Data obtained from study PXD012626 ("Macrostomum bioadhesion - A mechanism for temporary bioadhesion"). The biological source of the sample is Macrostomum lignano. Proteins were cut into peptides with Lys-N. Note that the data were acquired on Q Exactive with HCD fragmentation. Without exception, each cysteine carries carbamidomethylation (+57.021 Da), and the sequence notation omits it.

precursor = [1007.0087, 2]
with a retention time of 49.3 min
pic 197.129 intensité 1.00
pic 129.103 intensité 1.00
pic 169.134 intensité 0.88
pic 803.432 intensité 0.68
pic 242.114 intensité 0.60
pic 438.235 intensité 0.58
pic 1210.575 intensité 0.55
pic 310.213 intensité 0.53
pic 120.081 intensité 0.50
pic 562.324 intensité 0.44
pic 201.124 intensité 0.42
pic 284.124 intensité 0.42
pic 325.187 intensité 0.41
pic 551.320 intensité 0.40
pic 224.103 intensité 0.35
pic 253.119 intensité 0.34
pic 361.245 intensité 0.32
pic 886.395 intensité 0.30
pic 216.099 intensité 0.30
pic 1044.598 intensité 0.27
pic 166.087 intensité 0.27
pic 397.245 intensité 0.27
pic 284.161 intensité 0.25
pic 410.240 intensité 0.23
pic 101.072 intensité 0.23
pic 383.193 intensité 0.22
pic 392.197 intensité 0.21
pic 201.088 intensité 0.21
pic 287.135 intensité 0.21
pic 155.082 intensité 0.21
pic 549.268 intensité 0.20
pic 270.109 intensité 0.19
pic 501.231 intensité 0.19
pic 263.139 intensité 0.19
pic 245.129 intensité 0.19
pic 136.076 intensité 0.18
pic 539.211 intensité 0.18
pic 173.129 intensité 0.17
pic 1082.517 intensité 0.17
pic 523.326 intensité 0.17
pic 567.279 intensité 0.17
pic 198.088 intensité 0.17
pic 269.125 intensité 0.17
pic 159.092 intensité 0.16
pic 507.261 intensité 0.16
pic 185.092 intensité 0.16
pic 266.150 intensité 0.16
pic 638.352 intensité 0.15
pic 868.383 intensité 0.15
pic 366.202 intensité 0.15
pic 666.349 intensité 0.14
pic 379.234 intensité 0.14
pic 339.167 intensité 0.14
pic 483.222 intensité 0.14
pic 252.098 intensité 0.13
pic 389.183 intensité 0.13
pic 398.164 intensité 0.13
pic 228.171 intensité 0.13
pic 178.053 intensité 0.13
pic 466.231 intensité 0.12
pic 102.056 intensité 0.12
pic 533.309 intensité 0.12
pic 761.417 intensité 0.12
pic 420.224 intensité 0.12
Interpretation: KYDFSGSTPVQPGSPVLSF (strong)
Formula: C93H137N21O29
Theoretical neutral mass: 2011.9891 Da
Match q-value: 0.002
Peptide ends: one end was not made by the enzyme
Matched peaks:
| m/z | ion |
|---|---|
| 166.087 | y1 |
| 253.119 | y2 |
| 366.202 | y3 |
| 562.324 | y5 |
| 803.432 | y8 |
| 886.395 | b8 |
| 1082.517 | b10 |
| 1210.575 | b11 |
| 389.183 | b3-H2O |
| 868.383 | b8-H2O |
| 483.222 | b9-H2O++ |
| 224.103 | int. PGS-H2O |
| 242.114 | int. PGS |
| 266.150 | int. SPV-H2O |
| 284.161 | int. SPV |
| 310.213 | int. PVL |
| 325.187 | int. PVQ |
| 339.167 | int. PGSP |
| 397.245 | int. SPVL |
| 438.235 | int. PGSPV |
| 551.320 | int. PGSPVL |
| 101.072 | immonium Q |
| 120.081 | immonium F |
| 136.076 | immonium Y |